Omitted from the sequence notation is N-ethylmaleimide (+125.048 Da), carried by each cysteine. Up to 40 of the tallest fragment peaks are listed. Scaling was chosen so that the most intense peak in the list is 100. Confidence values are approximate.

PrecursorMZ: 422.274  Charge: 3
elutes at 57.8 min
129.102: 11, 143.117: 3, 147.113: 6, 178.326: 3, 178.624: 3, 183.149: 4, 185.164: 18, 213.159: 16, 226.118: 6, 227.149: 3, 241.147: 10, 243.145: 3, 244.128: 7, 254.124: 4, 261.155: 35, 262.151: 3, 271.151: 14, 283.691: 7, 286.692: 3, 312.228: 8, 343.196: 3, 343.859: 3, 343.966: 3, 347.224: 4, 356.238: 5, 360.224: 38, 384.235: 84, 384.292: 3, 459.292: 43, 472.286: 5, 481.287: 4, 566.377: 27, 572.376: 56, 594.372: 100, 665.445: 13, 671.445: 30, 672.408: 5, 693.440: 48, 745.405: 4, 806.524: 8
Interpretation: NRIPIVLVVNK
Probability: 99%
Mods: none
Molecular formula: C58H105N17O14
Backbone bonds with an ion: 9 of 10
Precursor neutral mass: 1263.800 Da
Order taken from the database: N1-R2
Assigned peaks: {"594.37": "b5", "384.24": "b3", "572.38": "y5", "693.44": "b6", "459.29": "y4", "360.22": "y3", "261.16": "y2", "671.45": "y6", "566.38": "a5", "185.16": "int. IV-CO", "213.16": "int. IV", "271.15": "b2", "665.45": "a6", "129.10": "y1-H2O", "241.15": "b4 2+", "312.23": "int. VLV", "806.52": "b7", "244.13": "y2-NH3", "147.11": "y1", "356.24": "a3", "254.12": "b2-NH3", "347.22": "b6 2+", "481.29": "b4", "243.15": "y2-H2O", "286.69": "y5 2+", "343.20": "y3-NH3"}

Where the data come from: Organisms in this study: Yarrowia lipolytica and Rhodotorula toruloides. Conditions of this sample: strain: IFO0880; material: cells; method: label-free data-dependent acquisition, Orbitrap Fusion Lumos. Protein digestion was performed with trypsin. The spectra were recorded with HCD fragmentation.